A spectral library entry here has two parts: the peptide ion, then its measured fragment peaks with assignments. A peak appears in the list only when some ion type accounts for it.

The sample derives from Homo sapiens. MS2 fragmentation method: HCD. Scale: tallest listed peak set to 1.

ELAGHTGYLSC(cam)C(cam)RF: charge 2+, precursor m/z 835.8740
120.081; 0.24 "F immonium"
133.043; 0.17 "C(cam) immonium"
136.075; 0.78 "Y immonium"
167.092; 0.11 "internal-GH-CO"
195.088; 0.28 "internal-GH"
215.139; 0.40 "a2+"
239.115; 0.07 "internal-HT"
243.133; 0.11 "b2+"
266.124; 0.08 "internal-AGH"
480.254; 0.24 "a5+"
490.237; 0.08 "b5-H2O+"
508.249; 0.17 "b5+"
591.285; 0.07 "b6-H2O+"
609.300; 0.07 "b6+"
641.775; 0.27 "y10-H2O++"
642.266; 0.25 "y10-NH3++"
650.777; 0.09 "y10++"
670.283; 0.09 "y11-H2O++"
705.805; 0.17 "y12-H2O++"
729.280; 0.37 "y5+"
762.339; 0.07 "y13-H2O++"
762.846; 0.08 "y13-NH3++"
771.353; 0.07 "y13++"
811.361; 0.20 "b8-H2O+"
826.872; 0.31 "p-H2O++"
842.366; 0.29 "y6+"
1005.416; 0.18 "y7+"
1062.448; 0.82 "y8+"
1163.494; 1.00 "y9+"
1300.540; 0.10 "y10+"
1357.581; 0.07 "y11+"
Confidence: confident, 99%

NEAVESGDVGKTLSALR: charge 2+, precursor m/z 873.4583
171.113; 0.06 "internal-AV"
175.119; 0.46 "y1+"
216.098; 0.16 "a2+"
226.083; 0.08 "b2-H2O+"
229.119; 0.06 "internal-VE"
244.093; 0.82 "b2+"
298.104; 0.11 "b3-NH3+"
300.156; 0.05 "internal-EAV"
315.130; 1.00 "b3+"
386.204; 0.07 "a4+"
414.198; 0.17 "b4+"
446.271; 0.07 "y4+"
559.357; 0.09 "y5+"
602.339; 0.13 "y12++"
630.272; 0.05 "b6+"
657.856; 0.09 "y13-H2O++"
660.403; 0.19 "y6+"
666.860; 0.15 "y13++"
716.394; 0.16 "y14++"
751.913; 0.17 "y15++"
788.497; 0.06 "y7+"
845.522; 0.40 "y8+"
944.589; 0.39 "y9+"
1059.614; 0.09 "y10+"
1116.637; 0.40 "y11+"
1203.671; 0.71 "y12+"
1314.701; 0.17 "y13-H2O+"
1315.689; 0.06 "y13-NH3+"
1332.713; 0.92 "y13+"
1431.782; 0.42 "y14+"
1502.814; 0.18 "y15+"
Confidence: confident, 99%

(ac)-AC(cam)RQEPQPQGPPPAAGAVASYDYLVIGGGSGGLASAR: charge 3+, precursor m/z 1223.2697
283.139; 0.06 "internal-PQG"
333.188; 0.06 "y3+"
404.225; 0.06 "y4+"
430.186; 0.10 "b3+"
500.279; 0.07 "y5-NH3+"
597.769; 0.07 "b10++"
631.352; 0.07 "y7+"
687.288; 0.60 "b5+"
775.405; 0.15 "y9+"
832.424; 0.32 "y10+"
884.402; 0.12 "a7+"
889.448; 1.00 "y11+"
912.399; 0.90 "b7+"
1002.534; 0.70 "y12+"
1101.601; 0.36 "y13+"
1137.509; 0.30 "b9+"
1177.510; 0.10 "b10-NH3+"
1194.527; 0.33 "b10+"
1227.567; 0.07 "b23++"
1291.586; 0.12 "b11+"
1377.747; 0.09 "y15+"
1378.742; 0.10 "y15+ M+1"
1492.782; 0.16 "y16+"
1755.837; 0.09 "b17+"
Confidence: confident, 99%